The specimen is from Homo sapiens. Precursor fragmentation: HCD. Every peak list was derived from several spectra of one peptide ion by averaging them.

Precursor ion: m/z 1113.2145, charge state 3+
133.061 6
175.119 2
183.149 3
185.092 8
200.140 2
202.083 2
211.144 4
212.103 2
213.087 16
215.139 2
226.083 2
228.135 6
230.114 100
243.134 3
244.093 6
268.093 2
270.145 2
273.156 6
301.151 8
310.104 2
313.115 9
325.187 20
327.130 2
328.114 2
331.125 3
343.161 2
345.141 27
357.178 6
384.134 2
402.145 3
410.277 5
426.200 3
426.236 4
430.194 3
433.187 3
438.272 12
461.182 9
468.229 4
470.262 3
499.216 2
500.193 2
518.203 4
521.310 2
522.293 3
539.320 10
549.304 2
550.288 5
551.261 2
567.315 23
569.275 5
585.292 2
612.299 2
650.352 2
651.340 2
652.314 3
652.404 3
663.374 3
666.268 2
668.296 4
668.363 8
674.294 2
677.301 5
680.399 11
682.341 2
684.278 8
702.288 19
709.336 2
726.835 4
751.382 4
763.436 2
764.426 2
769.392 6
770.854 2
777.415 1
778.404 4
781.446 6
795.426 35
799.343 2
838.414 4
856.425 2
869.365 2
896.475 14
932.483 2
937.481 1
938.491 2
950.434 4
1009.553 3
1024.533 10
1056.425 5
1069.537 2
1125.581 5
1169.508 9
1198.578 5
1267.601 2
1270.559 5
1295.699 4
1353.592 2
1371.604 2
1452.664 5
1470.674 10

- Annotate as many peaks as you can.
  133.061 → y1 +N
230.114 → y2 +P
345.141 → y3 +D
1024.533 → y9
1125.581 → y10 +T
202.083 → b3 +SGG
301.151 → b4 +V
461.182 → b5 +C[Carbamidomethyl]
518.203 → b6 +G
702.288 → b8 +PS
799.343 → b9 +P
1056.425 → b11 +PC[Carbamidomethyl]
1169.508 → b12 +I
1270.559 → b13 +T
1371.604 → b14 +T
1470.674 → b15 +V
212.103 → y2-H2O
213.087 → y2-NH3
327.130 → y3-H2O
328.114 → y3-NH3
682.341 → y6-H2O
500.193 → b6-H2O
684.278 → b8-H2O
1353.592 → b14-H2O
1452.664 → b15-H2O
273.156 → a4
433.187 → a5
674.294 → a8
183.149 → internal PL-CO
185.092 → internal PS
200.140 → internal LN-CO
211.144 → internal PL
215.139 → internal IT
226.083 → internal NE-H2O
228.135 → internal LN
243.134 → internal LE
244.093 → internal NE
313.115 → internal NES-H2O
325.187 → internal PLN
331.125 → internal NES
343.161 → internal VNE
357.178 → internal NLE
402.145 → internal C[Carbamidomethyl]GPS
426.236 → internal TPLN
430.194 → internal SVNE
438.272 → internal PLNL
468.229 → internal PPC[Carbamidomethyl]I
470.262 → internal LNLE
567.315 → internal PLNLE
569.275 → internal PPC[Carbamidomethyl]IT
652.314 → internal PSPPC[Carbamidomethyl]I
680.399 → internal PLNLEI

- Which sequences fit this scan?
  1. SGGVC[Carbamidomethyl]GPSPPC[Carbamidomethyl]ITTVSVNESLLTPLNLEIDPN - 0.99

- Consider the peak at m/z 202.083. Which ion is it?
  The ion observed at m/z 202.083 is b3. It represents the first 3 residues (SGG), charge 1+.

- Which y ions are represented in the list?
  y1, y2, y3, y9 and y10.

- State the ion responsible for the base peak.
  m/z 230.114 is identified as y2, representing the last 2 residues (PN), charge 1+.